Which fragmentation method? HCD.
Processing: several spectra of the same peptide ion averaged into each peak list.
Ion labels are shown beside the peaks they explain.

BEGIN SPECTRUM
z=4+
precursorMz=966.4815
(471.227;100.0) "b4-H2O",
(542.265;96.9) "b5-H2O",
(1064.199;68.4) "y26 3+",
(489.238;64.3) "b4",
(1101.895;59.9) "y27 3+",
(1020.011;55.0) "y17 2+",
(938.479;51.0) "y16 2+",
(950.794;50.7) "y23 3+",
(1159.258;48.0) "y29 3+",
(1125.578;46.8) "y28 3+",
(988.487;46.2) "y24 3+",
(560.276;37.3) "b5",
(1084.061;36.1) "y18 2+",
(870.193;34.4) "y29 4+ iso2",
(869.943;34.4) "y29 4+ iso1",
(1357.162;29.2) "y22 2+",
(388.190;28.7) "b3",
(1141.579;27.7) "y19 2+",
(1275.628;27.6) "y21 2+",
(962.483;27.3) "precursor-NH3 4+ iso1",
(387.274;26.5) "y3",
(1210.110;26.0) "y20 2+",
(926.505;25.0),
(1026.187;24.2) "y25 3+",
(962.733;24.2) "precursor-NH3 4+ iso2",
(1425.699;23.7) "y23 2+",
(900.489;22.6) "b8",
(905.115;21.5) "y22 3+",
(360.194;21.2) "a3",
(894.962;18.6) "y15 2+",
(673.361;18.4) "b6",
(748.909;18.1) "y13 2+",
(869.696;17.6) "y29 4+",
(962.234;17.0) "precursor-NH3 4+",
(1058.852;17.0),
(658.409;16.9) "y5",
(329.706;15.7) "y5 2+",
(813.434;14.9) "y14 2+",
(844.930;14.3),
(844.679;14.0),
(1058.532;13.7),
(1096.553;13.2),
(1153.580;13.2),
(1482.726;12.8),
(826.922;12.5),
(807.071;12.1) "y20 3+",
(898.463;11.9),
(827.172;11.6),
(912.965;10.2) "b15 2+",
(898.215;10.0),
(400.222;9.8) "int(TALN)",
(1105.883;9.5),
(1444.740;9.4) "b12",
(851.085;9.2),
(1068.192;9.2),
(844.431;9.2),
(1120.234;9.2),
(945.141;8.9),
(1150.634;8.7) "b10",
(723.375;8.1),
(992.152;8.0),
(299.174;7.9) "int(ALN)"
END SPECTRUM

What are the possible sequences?
Q(pyro)YITALNIIHYMHDKYSYEASLMALHDRDVIR (confidence 0.99)